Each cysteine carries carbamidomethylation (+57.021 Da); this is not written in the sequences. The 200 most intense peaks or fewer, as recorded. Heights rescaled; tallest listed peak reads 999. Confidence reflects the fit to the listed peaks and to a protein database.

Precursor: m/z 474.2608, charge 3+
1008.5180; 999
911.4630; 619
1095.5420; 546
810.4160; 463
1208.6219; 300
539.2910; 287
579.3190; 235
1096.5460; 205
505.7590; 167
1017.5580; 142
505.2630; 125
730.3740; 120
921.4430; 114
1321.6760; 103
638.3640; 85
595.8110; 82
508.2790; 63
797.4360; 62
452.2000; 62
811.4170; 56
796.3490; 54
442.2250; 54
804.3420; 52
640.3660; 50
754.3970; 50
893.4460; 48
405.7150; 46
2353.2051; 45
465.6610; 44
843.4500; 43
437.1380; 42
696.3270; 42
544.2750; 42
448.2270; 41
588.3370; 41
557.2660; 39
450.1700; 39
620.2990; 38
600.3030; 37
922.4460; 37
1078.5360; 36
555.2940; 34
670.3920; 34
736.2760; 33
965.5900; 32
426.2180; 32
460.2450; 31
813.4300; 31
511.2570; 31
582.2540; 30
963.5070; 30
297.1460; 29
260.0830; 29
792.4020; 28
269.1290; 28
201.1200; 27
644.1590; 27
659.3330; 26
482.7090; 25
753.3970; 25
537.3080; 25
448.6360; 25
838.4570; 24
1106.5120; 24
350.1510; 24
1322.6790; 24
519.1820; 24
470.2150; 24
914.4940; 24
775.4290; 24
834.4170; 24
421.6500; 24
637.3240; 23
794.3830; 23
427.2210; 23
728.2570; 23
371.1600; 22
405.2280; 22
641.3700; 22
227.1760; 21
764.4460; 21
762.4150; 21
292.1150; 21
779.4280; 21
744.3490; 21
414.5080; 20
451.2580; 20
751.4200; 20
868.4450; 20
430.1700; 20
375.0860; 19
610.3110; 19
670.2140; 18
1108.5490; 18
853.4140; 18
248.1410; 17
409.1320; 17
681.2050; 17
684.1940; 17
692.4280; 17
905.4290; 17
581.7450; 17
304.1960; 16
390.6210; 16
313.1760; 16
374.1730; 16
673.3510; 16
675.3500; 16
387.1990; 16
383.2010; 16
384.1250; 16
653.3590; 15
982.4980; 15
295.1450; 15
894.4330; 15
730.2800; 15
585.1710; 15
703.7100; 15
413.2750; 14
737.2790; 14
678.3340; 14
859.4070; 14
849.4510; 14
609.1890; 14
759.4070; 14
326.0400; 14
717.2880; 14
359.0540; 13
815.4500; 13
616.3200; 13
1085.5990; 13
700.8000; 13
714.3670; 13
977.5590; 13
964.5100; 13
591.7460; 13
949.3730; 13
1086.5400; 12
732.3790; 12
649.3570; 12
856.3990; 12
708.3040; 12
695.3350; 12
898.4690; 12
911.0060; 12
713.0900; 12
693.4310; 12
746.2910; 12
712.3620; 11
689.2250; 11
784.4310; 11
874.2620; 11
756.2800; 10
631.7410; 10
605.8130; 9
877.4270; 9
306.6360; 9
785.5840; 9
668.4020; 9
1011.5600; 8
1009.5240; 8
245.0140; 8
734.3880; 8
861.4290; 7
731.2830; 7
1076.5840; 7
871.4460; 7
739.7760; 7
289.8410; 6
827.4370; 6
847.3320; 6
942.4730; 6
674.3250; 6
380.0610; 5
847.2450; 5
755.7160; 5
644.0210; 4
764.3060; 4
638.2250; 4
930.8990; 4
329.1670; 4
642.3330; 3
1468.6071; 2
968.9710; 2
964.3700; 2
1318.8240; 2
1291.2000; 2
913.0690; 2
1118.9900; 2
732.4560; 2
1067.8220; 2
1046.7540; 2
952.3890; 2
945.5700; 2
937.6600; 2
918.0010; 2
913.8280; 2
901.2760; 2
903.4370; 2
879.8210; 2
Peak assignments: 201.1200 -> b(2), 405.7150 -> y(7)(2+), 413.2750 -> b(4), 668.4020 -> b(7), 753.3970 -> y(6), 810.4160 -> y(7), 811.4170 -> y(7) 13C, 893.4460 -> y(8)-H2O, 894.4330 -> y(8)-NH3, 911.4630 -> y(8), 1008.5180 -> y(9), 1009.5240 -> y(9) 13C
Peptide call: SLLVPTGPM(+15.99)KYAK (confidence 0.90)
Modified residues: oxidation on M9
Formula: C65H109N15O18S
Explained intensity: 29%
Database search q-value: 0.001
Protein match: ubiquitinyl hydrolase 1 (PDIGIT_LOCUS15785, A0A9W4XVM9)
Residues: 1333-1345
Precursor neutral mass: 1419.761 Da
Stretches of unproven order: S1-L2, L3-V4, P8-K13

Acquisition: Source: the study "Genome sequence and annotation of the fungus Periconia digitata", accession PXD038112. Sample species: Periconia digitata. Proteins were subjected to digestion with trypsin. What were the spectra measured on? timsTOF Pro.